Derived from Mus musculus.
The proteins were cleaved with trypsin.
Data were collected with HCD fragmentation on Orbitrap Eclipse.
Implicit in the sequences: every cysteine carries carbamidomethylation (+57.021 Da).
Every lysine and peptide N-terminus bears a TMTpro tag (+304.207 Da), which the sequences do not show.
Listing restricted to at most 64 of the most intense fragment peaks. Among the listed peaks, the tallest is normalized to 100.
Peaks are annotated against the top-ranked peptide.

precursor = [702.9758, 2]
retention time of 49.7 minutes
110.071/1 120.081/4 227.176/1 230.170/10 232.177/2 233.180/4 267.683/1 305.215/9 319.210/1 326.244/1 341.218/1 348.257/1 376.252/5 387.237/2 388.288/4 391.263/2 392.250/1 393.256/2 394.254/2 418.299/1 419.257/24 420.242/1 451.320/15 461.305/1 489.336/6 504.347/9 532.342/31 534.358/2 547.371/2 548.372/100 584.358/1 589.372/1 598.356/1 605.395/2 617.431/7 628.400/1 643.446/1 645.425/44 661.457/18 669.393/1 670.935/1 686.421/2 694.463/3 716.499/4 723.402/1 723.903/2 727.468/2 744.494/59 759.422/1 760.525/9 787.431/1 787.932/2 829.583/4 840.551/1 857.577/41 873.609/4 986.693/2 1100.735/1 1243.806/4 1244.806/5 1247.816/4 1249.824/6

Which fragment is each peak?
y1 (451.320); y2 (548.372); y3 (661.457); y4 (760.525); y5 (873.609); y6 (986.693); b1 (419.257); b2 (532.342); b3 (645.425); b4 (744.494); b5 (857.577); y3-H2O (643.446); b3-NH3 (628.400); b4-NH3 (727.468); b5-NH3 (840.551); a1 (391.263); a2 (504.347); a3 (617.431); a4 (716.499); a5 (829.583); parent-NH3²⁺ (694.463); int LI (227.176); int LIV (326.244); cleaved tag (305.215)

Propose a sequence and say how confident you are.
NLIVIPK [very strong]

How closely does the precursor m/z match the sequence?
Calculated m/z 702.9753 implies an error of +0.7 ppm.

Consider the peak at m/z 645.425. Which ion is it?
At m/z 645.425: b3, corresponding to the first 3 residues (NLI), charge 1+.

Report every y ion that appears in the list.
y1, y2, y3, y4, y5 and y6.

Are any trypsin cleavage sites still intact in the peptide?
No site was missed.